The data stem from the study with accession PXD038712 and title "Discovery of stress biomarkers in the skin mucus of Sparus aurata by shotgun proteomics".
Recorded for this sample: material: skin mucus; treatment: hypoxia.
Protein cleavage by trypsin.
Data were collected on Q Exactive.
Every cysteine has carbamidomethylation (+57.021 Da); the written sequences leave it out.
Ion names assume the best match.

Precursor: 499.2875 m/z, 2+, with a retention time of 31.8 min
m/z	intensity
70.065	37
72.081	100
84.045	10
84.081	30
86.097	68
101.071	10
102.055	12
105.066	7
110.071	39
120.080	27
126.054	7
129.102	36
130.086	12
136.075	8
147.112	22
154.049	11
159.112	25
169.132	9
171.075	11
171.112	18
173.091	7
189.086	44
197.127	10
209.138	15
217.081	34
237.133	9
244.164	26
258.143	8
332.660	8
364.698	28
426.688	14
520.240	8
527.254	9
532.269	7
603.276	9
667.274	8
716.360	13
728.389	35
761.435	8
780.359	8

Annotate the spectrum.
- y1, 147.112
- y4, 532.269
- y6, 728.389
- y6^2, 364.698
- b2, 171.112
- y1-H2O, 129.102
- y1-NH3, 130.086
- y2-NH3, 258.143
- int VP-CO, 169.132
- int VP, 197.127
- imm P, 70.065
- imm V, 72.081
- imm E-H2O, 84.045
- imm K-NH3, 84.081
- imm L/I, 86.097
- imm Q, 101.071
- imm E, 102.055

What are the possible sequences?
LGVPVQEQK - 99%

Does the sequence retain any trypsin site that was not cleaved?
Missed cleavages: none.

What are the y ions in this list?
y1, y4 and y6.